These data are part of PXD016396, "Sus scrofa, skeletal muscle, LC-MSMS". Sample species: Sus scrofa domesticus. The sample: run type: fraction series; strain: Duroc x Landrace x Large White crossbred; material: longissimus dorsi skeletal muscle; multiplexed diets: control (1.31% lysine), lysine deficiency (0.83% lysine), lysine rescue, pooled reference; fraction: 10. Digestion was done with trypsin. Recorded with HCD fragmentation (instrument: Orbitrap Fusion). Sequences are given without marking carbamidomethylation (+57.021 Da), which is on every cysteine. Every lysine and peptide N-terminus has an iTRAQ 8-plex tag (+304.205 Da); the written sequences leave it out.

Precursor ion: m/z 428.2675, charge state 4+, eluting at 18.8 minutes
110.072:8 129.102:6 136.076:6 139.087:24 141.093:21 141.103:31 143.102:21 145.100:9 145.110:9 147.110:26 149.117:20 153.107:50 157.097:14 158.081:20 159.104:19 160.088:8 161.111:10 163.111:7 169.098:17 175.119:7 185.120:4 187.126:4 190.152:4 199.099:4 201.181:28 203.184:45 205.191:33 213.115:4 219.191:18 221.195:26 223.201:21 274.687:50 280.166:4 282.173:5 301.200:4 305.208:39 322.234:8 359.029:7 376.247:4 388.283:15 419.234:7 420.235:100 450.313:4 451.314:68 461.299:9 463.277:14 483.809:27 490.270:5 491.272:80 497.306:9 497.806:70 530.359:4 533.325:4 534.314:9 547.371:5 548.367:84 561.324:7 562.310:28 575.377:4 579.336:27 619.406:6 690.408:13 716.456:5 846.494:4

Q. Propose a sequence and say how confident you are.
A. DAAKPAPK, secure, 99%

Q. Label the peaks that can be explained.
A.
451.314: y1 +K
548.367: y2 +P
274.687: y2^2+
619.406: y3 +A
716.456: y4 +P
420.235: b1 +D
491.272: b2 +A
562.310: b3 +A
497.806: b4^2+ +K
530.359: y2-H2O
463.277: a2
534.314: a3
141.103: int(PA-CO)
169.098: int(PA)
575.377: int(AAK)
305.208: tag ion

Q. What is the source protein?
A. Myosin-binding protein C, fast-type (MYBPC2, A0A5G2QJC1), residues 16 to 23; number of other genes with the same peptide: 10.

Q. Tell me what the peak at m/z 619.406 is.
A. The ion observed at m/z 619.406 is y3. It represents the last 3 residues (APK), charge 1+.

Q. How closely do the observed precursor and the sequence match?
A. The calculated m/z comes out at 428.2724, for an error of -11.4 ppm.

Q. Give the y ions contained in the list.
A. y1, y2, y3 and y4.